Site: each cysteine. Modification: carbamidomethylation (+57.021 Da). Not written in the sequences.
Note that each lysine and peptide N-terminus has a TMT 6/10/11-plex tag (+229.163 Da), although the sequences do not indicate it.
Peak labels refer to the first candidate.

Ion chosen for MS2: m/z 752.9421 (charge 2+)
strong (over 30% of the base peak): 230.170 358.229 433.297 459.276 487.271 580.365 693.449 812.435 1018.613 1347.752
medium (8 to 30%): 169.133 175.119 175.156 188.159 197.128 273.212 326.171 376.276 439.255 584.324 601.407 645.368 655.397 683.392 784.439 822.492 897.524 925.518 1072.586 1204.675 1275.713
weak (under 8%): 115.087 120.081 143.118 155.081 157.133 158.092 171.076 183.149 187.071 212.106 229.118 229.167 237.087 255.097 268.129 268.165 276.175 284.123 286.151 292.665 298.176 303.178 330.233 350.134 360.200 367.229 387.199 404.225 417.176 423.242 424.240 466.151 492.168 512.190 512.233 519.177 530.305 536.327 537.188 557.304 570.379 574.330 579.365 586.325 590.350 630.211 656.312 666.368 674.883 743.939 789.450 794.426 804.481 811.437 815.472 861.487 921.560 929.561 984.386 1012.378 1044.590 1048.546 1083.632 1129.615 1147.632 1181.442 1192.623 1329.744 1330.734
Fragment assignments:
* 376.276 = y_1
* 433.297 = y_2
* 580.365 = y_3
* 693.449 = y_4
* 822.492 = y_5
* 921.560 = y_6
* 1018.613 = y_7
* 574.330 = y_8++
* 1204.675 = y_9
* 358.229 = b_2
* 487.271 = b_3
* 584.324 = b_4
* 683.392 = b_5
* 812.435 = b_6
* 925.518 = b_7
* 1072.586 = b_8
* 1129.615 = b_9
* 804.481 = y_5-H2O
* 794.426 = b_6-H2O
* 273.212 = a_1
* 330.233 = a_2
* 459.276 = a_3
* 655.397 = a_5
* 784.439 = a_6
* 897.524 = a_7
* 1044.590 = a_8
* 743.939 = prec-H2O++
* 169.133 = int PV-CO
* 187.071 = int GE
* 197.128 = int PV
* 229.118 = int VE
* 284.123 = int GEP
* 326.171 = int EPV
* 439.255 = int PVEL
* 586.325 = int PVELF
* 120.081 = immonium F
* 230.170 = cleaved tag
Proposed peptide: AGEPVELFGK, high, 99%
Precursor error: -0.4 ppm; Share of listed intensity explained: 75%; Bonds covered: 9 of 9; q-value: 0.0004; Protein match: Myosin light chain kinase, smooth muscle (Mylk, Q6PDN3); Protein's organism: Mus musculus

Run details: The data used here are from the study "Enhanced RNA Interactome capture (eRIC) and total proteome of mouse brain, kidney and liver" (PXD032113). This sample is of Mus musculus origin. Conditions of this sample: strain: C57BL/6J; genotype: wild type. The peptides come from proteins digested with trypsin. Spectrometer: Orbitrap Fusion Lumos.